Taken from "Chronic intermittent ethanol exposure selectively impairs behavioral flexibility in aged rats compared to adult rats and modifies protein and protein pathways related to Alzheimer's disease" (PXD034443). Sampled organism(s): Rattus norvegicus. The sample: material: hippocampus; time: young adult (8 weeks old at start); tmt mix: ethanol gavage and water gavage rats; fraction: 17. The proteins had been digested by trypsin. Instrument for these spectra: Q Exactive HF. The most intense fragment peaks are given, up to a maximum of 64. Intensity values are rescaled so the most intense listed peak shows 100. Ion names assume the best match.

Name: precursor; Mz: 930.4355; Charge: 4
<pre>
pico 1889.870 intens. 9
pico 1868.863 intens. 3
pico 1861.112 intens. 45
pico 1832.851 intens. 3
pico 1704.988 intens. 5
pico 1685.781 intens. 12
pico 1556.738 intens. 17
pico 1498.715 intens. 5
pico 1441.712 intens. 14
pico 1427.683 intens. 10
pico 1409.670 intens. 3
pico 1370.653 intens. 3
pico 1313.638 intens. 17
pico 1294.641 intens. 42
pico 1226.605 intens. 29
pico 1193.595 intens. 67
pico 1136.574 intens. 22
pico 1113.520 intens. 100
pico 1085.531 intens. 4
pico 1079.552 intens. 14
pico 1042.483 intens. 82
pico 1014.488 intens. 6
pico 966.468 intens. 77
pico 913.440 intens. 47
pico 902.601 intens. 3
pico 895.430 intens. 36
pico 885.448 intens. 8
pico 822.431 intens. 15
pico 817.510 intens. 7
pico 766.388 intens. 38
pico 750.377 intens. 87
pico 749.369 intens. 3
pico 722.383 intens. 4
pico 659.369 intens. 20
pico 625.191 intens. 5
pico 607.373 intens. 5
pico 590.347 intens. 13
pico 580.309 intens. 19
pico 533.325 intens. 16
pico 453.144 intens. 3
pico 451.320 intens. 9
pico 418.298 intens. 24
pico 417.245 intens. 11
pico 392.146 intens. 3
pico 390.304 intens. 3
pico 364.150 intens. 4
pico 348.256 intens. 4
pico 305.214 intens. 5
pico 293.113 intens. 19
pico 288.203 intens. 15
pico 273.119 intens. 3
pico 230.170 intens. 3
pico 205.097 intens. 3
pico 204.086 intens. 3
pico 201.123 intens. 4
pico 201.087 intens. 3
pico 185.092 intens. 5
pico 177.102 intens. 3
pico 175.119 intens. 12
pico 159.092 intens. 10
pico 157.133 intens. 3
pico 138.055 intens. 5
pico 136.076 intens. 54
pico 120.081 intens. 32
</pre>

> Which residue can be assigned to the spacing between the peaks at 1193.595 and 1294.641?
Taking the difference yields 101.046, in agreement with threonine (T), residue mass 101.048.

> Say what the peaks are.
[(120.081, "immonium F"), (136.076, "immonium Y"), (159.092, "immonium W"), (175.119, "y_1"), (177.102, "internal-GF-CO"), (201.087, "internal-EA"), (201.123, "internal-LS"), (205.097, "internal-GF"), (273.119, "internal-SGGA"), (288.203, "y_2"), (293.113, "internal-YE"), (305.214, "whole tag"), (364.150, "internal-YEA"), (390.304, "a_1"), (392.146, "internal-FED"), (417.245, "y_3"), (418.298, "b_1"), (453.144, "internal-C[Carbamidomethyl]YE"), (533.325, "b_2"), (580.309, "y_4"), (590.347, "b_3"), (722.383, "a_4"), (750.377, "b_4"), (766.388, "y_5"), (885.448, "a_5"), (895.430, "y_6"), (913.440, "b_5"), (966.468, "y_7"), (1014.488, "a_6"), (1042.483, "b_6"), (1079.552, "y_8"), (1085.531, "a_7"), (1113.520, "b_7"), (1136.574, "y_9"), (1193.595, "y_10"), (1226.605, "b_8"), (1294.641, "y_11"), (1313.638, "b_9"), (1370.653, "b_10"), (1409.670, "b_11-H2O"), (1427.683, "b_11"), (1441.712, "y_12"), (1498.715, "b_12"), (1556.738, "y_13"), (1685.781, "y_14"), (1832.851, "y_15"), (1868.863, "b_16-H2O"), (1889.870, "y_16")]

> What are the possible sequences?
[TMTpro]-IN[Deamidated]GC[Carbamidomethyl]YEALSGGATTEGFEDFTGGIAEWYELR (0.99)